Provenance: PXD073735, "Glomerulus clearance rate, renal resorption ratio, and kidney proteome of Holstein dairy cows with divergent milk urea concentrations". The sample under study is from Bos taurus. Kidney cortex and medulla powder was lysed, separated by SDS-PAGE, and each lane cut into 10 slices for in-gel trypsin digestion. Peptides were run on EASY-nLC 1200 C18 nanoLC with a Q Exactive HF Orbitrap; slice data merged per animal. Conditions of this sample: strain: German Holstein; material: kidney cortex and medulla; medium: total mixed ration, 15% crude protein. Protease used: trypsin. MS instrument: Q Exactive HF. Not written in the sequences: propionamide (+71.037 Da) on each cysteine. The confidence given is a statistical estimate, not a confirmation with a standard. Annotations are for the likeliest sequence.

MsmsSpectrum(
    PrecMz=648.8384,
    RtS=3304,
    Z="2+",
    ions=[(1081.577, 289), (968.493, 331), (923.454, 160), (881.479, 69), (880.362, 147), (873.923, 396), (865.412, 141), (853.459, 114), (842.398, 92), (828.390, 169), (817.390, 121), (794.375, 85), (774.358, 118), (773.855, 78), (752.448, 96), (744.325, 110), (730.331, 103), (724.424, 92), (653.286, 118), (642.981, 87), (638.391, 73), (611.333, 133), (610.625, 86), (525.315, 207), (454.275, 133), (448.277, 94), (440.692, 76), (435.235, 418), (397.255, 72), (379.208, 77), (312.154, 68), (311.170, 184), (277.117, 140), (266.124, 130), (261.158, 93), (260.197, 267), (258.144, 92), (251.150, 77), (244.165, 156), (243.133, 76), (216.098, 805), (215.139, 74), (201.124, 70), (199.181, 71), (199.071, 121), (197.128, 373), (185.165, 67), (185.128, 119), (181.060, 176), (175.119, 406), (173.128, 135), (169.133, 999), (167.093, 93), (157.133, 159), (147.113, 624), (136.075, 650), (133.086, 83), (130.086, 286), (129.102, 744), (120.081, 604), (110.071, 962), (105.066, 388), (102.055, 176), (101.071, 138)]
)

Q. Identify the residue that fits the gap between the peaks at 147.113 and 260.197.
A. The gap is 113.084, which matches leucine or isoleucine (L/I), residue mass 113.084.

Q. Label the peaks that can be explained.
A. 147.113 (y1 +K); 260.197 (y2 +I); 448.277 (y4 +ST); 724.424 (y6 +LY); 853.459 (y7 +E); 968.493 (y8 +D); 1081.577 (y9 +I); 216.098 (b2 +SQ); 129.102 (y1-H2O); 130.086 (y1-NH3); 199.071 (b2-NH3); 311.170 (b3-H2O); 312.154 (b3-NH3); 101.071 (imm Q); 102.055 (imm E); 136.075 (imm Y)

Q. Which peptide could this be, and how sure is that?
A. SQIDELYSTIK
Chance of being right: 99%

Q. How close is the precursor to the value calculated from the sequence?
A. We calculate m/z 648.8377, so the error is +1.0 ppm.

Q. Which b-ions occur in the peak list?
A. b2.